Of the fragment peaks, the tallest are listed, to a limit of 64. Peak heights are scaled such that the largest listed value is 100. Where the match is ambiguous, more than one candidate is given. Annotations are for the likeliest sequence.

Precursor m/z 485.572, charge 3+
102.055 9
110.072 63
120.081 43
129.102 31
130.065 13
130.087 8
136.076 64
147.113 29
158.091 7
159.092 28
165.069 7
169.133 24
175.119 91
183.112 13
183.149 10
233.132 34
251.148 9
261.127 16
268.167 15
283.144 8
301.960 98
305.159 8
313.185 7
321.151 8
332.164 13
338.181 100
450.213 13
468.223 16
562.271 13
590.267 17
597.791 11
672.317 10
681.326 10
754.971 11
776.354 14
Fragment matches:
- y1, 175.119
- y2, 338.181
- y4, 590.267
- y5, 776.354
- y8²⁺, 562.271
- y9²⁺, 597.791
- b2, 261.127
- b3, 332.164
- y1-NH3, 158.091
- y2-NH3, 321.151
- b3-CH4SO, 268.167
- a2, 233.132
- int. LH, 251.148
- Imm-H, 110.072
- Imm-Y, 136.076
- Imm-W, 159.092
Rank 1: M(+15.99)LAPLHWHDYR (0.99)
Modifications: oxidation on M1
Matched intensity: 58%
Bonds covered: 6 of 10
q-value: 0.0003
Precursor neutral mass: 1453.694 Da
Residues whose order the peaks leave open: M1-L2, P4-H6, H8-D9

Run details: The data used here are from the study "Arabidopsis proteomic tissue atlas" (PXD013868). Taxon: Arabidopsis thaliana. Conditions of this sample: strain: Columbia-0; genotype: wild type. Digestion enzyme: trypsin. Fragment spectra were generated by HCD and measured on Q Exactive HF.